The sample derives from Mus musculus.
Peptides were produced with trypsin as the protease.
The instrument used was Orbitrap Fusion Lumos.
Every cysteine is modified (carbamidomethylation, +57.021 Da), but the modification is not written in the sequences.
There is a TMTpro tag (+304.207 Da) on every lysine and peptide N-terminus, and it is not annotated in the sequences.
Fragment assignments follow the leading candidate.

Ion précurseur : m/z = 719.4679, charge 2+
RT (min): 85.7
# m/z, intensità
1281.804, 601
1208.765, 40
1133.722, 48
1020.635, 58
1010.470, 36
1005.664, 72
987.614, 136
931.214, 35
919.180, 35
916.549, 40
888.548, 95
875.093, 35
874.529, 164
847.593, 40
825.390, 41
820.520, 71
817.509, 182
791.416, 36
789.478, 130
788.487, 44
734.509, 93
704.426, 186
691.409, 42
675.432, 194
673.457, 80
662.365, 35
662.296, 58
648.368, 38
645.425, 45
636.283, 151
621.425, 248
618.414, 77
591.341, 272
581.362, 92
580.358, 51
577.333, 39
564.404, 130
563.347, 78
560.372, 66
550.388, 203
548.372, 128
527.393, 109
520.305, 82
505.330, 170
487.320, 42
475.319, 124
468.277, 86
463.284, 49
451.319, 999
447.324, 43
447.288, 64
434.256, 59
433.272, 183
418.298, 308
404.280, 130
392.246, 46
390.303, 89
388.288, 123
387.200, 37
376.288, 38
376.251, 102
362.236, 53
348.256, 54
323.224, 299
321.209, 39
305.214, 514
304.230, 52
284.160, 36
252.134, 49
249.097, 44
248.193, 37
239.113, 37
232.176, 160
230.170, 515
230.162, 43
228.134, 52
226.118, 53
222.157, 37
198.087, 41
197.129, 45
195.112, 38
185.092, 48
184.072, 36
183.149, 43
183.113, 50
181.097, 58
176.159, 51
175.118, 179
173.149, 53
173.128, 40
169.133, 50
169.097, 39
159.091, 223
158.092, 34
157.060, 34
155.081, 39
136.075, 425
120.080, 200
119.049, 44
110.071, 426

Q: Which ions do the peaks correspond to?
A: 305.214 is whole tag, 433.272 is b1, 451.319 is y1, 520.305 is b2, 563.347 is a3, 564.404 is y2, 591.341 is b3, 621.425 is y3, 704.426 is b4, 734.509 is y4, 817.509 is b5, 847.593 is y5, 874.529 is b6, 987.614 is b7, 1005.664 is y7

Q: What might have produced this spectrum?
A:
- QSALLGLK 0.99
Likely interfering peptide: ISIGNVVK (2+, m/z 719.47): 505.330 is b2, 550.388 is y2, 618.414 is b3, 675.432 is b4, 789.478 is b5, 820.520 is y5, 888.548 is b6, 1020.635 is y7